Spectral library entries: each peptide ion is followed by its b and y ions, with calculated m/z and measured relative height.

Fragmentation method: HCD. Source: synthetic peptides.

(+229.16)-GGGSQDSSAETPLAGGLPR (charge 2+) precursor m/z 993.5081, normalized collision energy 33
#1 (731.35, 100) <b6>
#2 (1255.66, 53) <y13>
#3 (780.47, 37) <y8>
#4 (881.52, 32) <y9>
#5 (1105.50, 31) <b10>
#6 (175.12, 27) <y1>
#7 (1206.54, 24) <b11>
#8 (272.17, 23) <y2>
#9 (499.30, 19) <y5>
#10 (287.19, 17) <b1>
#11 (976.45, 17) <b9>
#12 (488.27, 14) <b4>
#13 (905.42, 14) <b8>
#14 (616.33, 13) <b5>
#15 (570.34, 12) <y6>
#16 (818.38, 12) <b7>
#17 (1010.56, 11) <y10>
#18 (344.21, 10) <b2>
#19 (401.23, 10) <b3>
#20 (1168.63, 9) <y12>
#21 (1081.60, 8) <y11>
#22 (1370.69, 7) <y14>
#23 (442.28, 5) <y4>
#24 (1416.68, 5) <b13>
#25 (385.26, 4) <y3>
#26 (1487.72, 4) <b14>
#27 (1714.84, 4) <b17>
#28 (683.42, 3) <y7>
#29 (1498.75, 3) <y15>
#30 (1601.76, 3) <b16>
#31 (1699.82, 2) <y18>
#32 (1544.74, 1) <b15>

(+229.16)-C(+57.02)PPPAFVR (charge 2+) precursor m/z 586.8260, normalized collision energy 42
#1 (390.20, 100) <b1>
#2 (175.12, 66) <y1>
#3 (783.45, 63) <y7>
#4 (752.40, 20) <b5>
#5 (686.40, 19) <y6>
#6 (589.35, 17) <y5>
#7 (487.25, 13) <b2>
#8 (274.19, 12) <y2>
#9 (343.70, 7) <y6^2>
#10 (899.46, 6) <b6>
#11 (295.18, 5) <y5^2>
#12 (421.26, 5) <y3>
#13 (392.23, 2) <y7^2>
#14 (492.29, 2) <y4>
#15 (584.31, 1) <b3>

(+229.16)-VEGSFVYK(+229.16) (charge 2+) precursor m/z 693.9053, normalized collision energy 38
#1 (539.34, 100) <y2>
#2 (376.28, 97) <y1>
#3 (329.24, 83) <b1>
#4 (848.47, 71) <b6>
#5 (749.40, 68) <b5>
#6 (458.28, 62) <b2>
#7 (602.33, 56) <b4>
#8 (1058.57, 48) <y7>
#9 (929.53, 45) <y6>
#10 (638.41, 34) <y3>
#11 (515.30, 24) <b3>
#12 (1011.53, 23) <b7>
#13 (785.48, 21) <y4>
#14 (872.51, 13) <y5>

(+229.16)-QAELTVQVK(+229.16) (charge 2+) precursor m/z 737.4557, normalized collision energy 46
#1 (358.23, 100) <b1>
#2 (558.31, 100) <b3>
#3 (429.27, 62) <b2>
#4 (376.28, 42) <y1>
#5 (671.39, 42) <b4>
#6 (772.44, 32) <b5>
#7 (475.34, 20) <y2>
#8 (603.40, 9) <y3>
#9 (871.51, 6) <b6>
#10 (702.47, 5) <y4>
#11 (999.57, 4) <b7>

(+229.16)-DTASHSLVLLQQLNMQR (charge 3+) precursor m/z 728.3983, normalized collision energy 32
#1 (520.78, 100) <b8^2>
#2 (414.71, 88) <b6^2>
#3 (917.46, 88) <y7>
#4 (471.25, 80) <b7^2>
#5 (1143.63, 69) <y9>
#6 (1030.55, 68) <y8>
#7 (789.40, 40) <y6>
#8 (577.32, 33) <b9^2>
#9 (1242.70, 32) <y10>
#10 (371.19, 28) <b5^2>
#11 (604.31, 21) <b4>
#12 (661.35, 21) <y5>
#13 (548.26, 20) <y4>
#14 (175.12, 12) <y1>
#15 (1355.78, 10) <y11>
#16 (633.87, 9) <b10^2>
#17 (697.90, 9) <b11^2>
#18 (761.92, 9) <b12^2>
#19 (1153.64, 7) <b9>

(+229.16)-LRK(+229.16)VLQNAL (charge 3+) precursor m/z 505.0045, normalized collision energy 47
#1 (343.25, 100) <b1>
#2 (132.10, 46) <y1>
#3 (534.89, 25) <b5^2>
#4 (203.14, 17) <y2>
#5 (598.92, 16) <b6^2>
#6 (655.94, 15) <b7^2>
#7 (478.34, 14) <b4^2>
#8 (499.36, 13) <b2>
#9 (250.18, 11) <b2^2>
#10 (428.81, 7) <b3^2>

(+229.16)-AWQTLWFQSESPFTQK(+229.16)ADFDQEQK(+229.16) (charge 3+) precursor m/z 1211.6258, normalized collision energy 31
#1 (1212.64, 100) <b16^2>
#2 (761.44, 29) <y4>
#3 (829.48, 27) <b5>
#4 (1020.54, 25) <y13^2>
#5 (1309.66, 22) <y18^2>
#6 (1402.70, 21) <y19^2>
#7 (1015.56, 20) <b6>
#8 (1023.53, 20) <y6>
#9 (1064.06, 20) <y14^2>
#10 (1436.72, 17) <b20^2>
#11 (1172.10, 15) <y16^2>
#12 (1305.67, 15) <b18^2>
#13 (615.35, 13) <b3>
#14 (504.33, 12) <y2>
#15 (716.39, 12) <b4>
#16 (1162.62, 12) <b7>
#17 (301.21, 11) <b1>
#18 (487.29, 11) <b2>
#19 (1209.59, 10) <y8>
#20 (1236.13, 10) <y17^2>
#21 (376.28, 9) <y1>
#22 (1290.68, 9) <b8>
#23 (898.48, 8) <y11^2>
#24 (1138.56, 8) <y7>
#25 (783.93, 7) <y9^2>
#26 (1459.24, 7) <y20^2>
#27 (1128.58, 6) <y15^2>
#28 (1506.76, 6) <b10>
#29 (1593.79, 6) <b11>
#30 (1248.16, 5) <b17^2>
#31 (1509.77, 5) <y21^2>
#32 (1565.27, 5) <b22^2>
#33 (633.38, 4) <y3>
#34 (876.46, 4) <y5>
#35 (1377.72, 3) <b9>
#36 (1566.85, 3) <y9>
#37 (1629.30, 3) <b23^2>
#38 (1666.84, 3) <y23^2>
#39 (847.96, 2) <y10^2>

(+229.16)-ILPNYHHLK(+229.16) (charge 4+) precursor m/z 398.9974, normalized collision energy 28
#1 (343.25, 100) <b1>
#2 (456.34, 95) <b2>
#3 (569.32, 45) <y7^2>
#4 (520.80, 34) <y6^2>
#5 (626.42, 33) <y3>
#6 (489.36, 29) <y2>
#7 (376.28, 28) <y1>
#8 (313.71, 22) <y3^2>
#9 (379.88, 22) <y7^3>
#10 (382.24, 22) <y4^2>
#11 (463.77, 15) <y5^2>
#12 (667.43, 6) <b4>
#13 (309.52, 2) <y5^3>
#14 (552.81, 2) <b7^2>
#15 (763.48, 2) <y4>
#16 (245.18, 1) <y2^2>
#17 (967.56, 1) <b6>

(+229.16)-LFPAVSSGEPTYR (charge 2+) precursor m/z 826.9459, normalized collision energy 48
#1 (343.25, 100) <b1>
#2 (175.12, 44) <y1>
#3 (536.28, 41) <y4>
#4 (490.32, 40) <b2>
#5 (658.41, 20) <b4>
#6 (338.18, 12) <y2>
#7 (1163.57, 8) <y11>
#8 (896.41, 6) <y8>
#9 (757.48, 5) <b5>
#10 (587.38, 4) <b3>
#11 (722.35, 4) <y6>
#12 (809.38, 4) <y7>
#13 (439.23, 3) <y3>
#14 (844.51, 2) <b6>
#15 (995.48, 2) <y9>
#16 (1066.52, 2) <y10>
#17 (1310.64, 2) <y12>
#18 (931.55, 1) <b7>

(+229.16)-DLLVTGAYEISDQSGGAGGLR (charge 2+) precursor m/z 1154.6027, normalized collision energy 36
#1 (571.37, 100) <b3>
#2 (670.43, 63) <b4>
#3 (802.42, 63) <y9>
#4 (458.28, 60) <b2>
#5 (345.20, 59) <b1>
#6 (1638.77, 48) <y17>
#7 (1537.72, 31) <y16>
#8 (1737.84, 27) <y18>
#9 (771.48, 23) <b5>
#10 (899.54, 20) <b7>
#11 (1191.65, 18) <b9>
#12 (828.50, 16) <b6>
#13 (1004.48, 16) <y11>
#14 (1117.56, 15) <y12>
#15 (1246.60, 13) <y13>
#16 (175.12, 12) <y1>
#17 (1304.73, 11) <b10>
#18 (1506.79, 11) <b12>
#19 (1850.92, 11) <y19>
#20 (1062.60, 10) <b8>
#21 (1480.70, 10) <y15>
#22 (587.33, 8) <y7>
#23 (674.36, 4) <y8>
#24 (1963.98, 4) <b18>
#25 (917.44, 3) <y10>
#26 (1391.76, 3) <b11>

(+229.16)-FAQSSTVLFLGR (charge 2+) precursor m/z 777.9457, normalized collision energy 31
#1 (377.24, 100) <b1>
#2 (448.28, 58) <b2>
#3 (1178.65, 55) <y11>
#4 (175.12, 53) <y1>
#5 (576.33, 49) <b3>
#6 (950.51, 37) <b7>
#7 (1063.60, 33) <b8>
#8 (979.56, 31) <y9>
#9 (1107.62, 29) <y10>
#10 (851.45, 23) <b6>
#11 (232.14, 19) <y2>
#12 (663.37, 19) <b4>
#13 (1210.67, 18) <b9>
#14 (892.53, 17) <y8>
#15 (492.29, 16) <y4>
#16 (605.38, 16) <y5>
#17 (345.22, 15) <y3>
#18 (750.40, 14) <b5>
#19 (805.49, 10) <y7>
#20 (704.45, 9) <y6>
#21 (1323.75, 8) <b10>
#22 (1380.77, 6) <b11>

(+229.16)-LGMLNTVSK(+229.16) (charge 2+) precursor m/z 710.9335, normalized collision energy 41
#1 (376.28, 100) <y1>
#2 (343.25, 95) <b1>
#3 (400.28, 92) <b2>
#4 (531.32, 89) <b3>
#5 (463.31, 76) <y2>
#6 (758.44, 63) <b5>
#7 (859.49, 35) <b6>
#8 (644.40, 33) <b4>
#9 (663.42, 30) <y4>
#10 (562.38, 28) <y3>
#11 (777.47, 25) <y5>
#12 (1078.61, 22) <y8>
#13 (958.56, 16) <b7>
#14 (890.55, 15) <y6>
#15 (1045.59, 9) <b8>

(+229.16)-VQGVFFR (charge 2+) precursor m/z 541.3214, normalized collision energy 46
#1 (514.32, 100) <b3>
#2 (175.12, 82) <y1>
#3 (613.39, 46) <b4>
#4 (457.30, 35) <b2>
#5 (329.24, 33) <b1>
#6 (322.19, 12) <y2>
#7 (753.40, 9) <y6>
#8 (469.26, 8) <y3>
#9 (625.35, 8) <y5>
#10 (760.46, 6) <b5>
#11 (568.32, 1) <y4>

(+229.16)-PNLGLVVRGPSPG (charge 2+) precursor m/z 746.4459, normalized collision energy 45
#1 (173.09, 100) <y2>
#2 (724.46, 73) <b5>
#3 (611.37, 64) <b4>
#4 (441.27, 42) <b2>
#5 (823.52, 42) <b6>
#6 (938.54, 17) <y10>
#7 (922.59, 15) <b7>
#8 (554.35, 14) <b3>
#9 (1051.63, 10) <y11>
#10 (414.20, 9) <y5>
#11 (570.30, 9) <y6>
#12 (260.12, 7) <y3>
#13 (881.52, 6) <y9>
#14 (357.18, 5) <y4>
#15 (539.85, 5) <b8^2>
#16 (669.37, 5) <y7>
#17 (768.44, 4) <y8>
#18 (1165.67, 4) <y12>